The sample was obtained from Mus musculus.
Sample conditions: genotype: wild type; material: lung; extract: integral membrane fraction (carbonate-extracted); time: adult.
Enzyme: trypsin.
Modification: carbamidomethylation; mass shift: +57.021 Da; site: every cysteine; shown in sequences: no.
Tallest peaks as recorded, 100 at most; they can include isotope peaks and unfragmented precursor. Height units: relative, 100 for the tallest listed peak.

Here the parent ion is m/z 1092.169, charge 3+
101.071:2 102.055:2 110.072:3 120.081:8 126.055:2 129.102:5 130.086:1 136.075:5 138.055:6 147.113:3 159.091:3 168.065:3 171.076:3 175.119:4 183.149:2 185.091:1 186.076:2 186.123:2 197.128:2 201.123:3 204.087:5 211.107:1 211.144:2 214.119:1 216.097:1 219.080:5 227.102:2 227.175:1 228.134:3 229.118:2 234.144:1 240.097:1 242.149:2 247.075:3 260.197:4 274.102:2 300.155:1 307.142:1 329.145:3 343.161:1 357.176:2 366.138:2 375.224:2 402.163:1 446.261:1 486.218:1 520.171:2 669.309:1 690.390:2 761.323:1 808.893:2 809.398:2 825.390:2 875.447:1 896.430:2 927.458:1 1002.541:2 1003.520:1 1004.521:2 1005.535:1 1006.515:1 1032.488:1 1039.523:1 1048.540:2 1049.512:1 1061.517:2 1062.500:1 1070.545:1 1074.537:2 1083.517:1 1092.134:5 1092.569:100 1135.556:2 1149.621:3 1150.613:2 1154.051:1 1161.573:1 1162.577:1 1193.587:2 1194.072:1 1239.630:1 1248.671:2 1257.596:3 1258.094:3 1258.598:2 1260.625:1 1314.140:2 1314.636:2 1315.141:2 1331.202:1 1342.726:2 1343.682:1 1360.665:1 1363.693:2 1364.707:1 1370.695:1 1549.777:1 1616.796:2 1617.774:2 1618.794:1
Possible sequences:
#1 DMSGEQIEDMFEQGKWDVFSENLLADLK	firm
Molecular formula: C143H216N34O50S2 | Calculated mass: 3273.4846 Da | Matched intensity: 26% | Bonds covered: 14 of 27 | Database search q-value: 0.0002
Assigned peaks: 101.071 imm Q; 102.055 imm E; 120.081 imm F; 129.102 y1-H2O; 130.086 y1-NH3; 147.113 y1; 159.091 imm W; 219.080 a2; 247.075 b2; 260.197 y2; 274.102 internal SGE; 300.155 internal LAD; 357.176 internal ENL; 375.224 y3; 402.163 internal SGEQ; 446.261 y4; 486.218 internal QIED; 520.171 b5; 761.323 b7; 1002.541 y9; 1061.517 y18-NH3++; 1135.556 y19++; 1149.621 y10; 1248.671 y11; 1257.596 y21++; 1258.094 y21++ isotope; 1258.598 y21++ 2nd isotope; 1314.140 y22++; 1314.636 y22++ isotope; 1315.141 y22++ 2nd isotope; 1363.693 y12; 1364.707 y12 isotope; 1549.777 y13